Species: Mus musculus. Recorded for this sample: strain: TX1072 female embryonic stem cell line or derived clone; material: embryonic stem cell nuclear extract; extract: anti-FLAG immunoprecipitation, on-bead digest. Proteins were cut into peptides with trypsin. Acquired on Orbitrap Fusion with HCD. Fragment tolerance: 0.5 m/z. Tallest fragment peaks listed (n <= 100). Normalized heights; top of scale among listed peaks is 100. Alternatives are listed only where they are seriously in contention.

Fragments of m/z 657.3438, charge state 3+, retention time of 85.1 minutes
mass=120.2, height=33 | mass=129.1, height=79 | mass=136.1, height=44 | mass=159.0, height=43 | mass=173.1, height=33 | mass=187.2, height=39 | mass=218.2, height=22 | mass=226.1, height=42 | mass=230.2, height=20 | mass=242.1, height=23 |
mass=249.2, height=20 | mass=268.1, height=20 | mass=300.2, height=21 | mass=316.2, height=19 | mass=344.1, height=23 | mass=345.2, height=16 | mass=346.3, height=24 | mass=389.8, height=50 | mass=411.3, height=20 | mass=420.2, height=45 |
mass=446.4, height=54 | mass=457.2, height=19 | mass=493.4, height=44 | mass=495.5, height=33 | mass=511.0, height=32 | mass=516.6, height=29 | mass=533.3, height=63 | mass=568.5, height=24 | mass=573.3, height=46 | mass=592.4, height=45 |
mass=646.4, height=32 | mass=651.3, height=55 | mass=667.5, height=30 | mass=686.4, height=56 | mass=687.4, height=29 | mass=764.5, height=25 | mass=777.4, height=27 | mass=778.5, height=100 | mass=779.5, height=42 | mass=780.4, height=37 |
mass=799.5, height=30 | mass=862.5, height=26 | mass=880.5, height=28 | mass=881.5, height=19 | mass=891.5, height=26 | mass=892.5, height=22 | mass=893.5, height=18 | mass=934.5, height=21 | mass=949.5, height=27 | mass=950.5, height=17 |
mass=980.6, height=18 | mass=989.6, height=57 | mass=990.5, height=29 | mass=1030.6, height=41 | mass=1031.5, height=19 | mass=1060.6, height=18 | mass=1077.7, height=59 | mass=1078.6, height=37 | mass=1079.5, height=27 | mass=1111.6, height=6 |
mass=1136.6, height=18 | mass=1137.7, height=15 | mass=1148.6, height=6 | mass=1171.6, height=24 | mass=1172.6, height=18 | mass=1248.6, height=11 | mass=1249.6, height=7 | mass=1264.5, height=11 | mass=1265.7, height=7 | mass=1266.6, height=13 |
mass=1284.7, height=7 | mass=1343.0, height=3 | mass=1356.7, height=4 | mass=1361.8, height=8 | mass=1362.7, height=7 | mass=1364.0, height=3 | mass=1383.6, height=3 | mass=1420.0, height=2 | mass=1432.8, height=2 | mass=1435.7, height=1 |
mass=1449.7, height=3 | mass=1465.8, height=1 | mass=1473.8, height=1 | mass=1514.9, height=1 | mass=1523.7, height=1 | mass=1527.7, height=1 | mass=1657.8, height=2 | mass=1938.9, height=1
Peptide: TKDDIIIC(triox)EIGEVFKAK (prob. 90%)
Formula: C86H144N20O30S; Monoisotopic mass: 1969.0078 Da; Error: +0.9 ppm; Cleavages seen: 13 of 16; Protein: Sorting and assembly machinery component 50 homolog (Samm50, Q8BGH2); Taxon: Mus musculus; Neutral mass: 1969.010 Da; Stretches of unproven order: T1-K2, D4-I5, A16-K17
Interpreted peaks: 218.2 (y2), 346.3 (y3), 493.4 (y4), 592.4 (y5), 778.5 (y7), 389.8 (y7 2+), 891.5 (y8), 446.4 (y8 2+), 511.0 (y9 2+), 1171.6 (y10), 1284.7 (y11), 230.2 (b2), 173.1 (b3 2+), 573.3 (b5), 686.4 (b6), 344.1 (b6 2+), 799.5 (b7), 1249.6 (b11), 129.1 (y1-H2O), 1449.7 (a13), 651.3 (precursor-H2O 3+), 120.2 (Imm-F), 687.4 (b6 M+1), 779.5 (y7 M+1), 1172.6 (y10 M+1)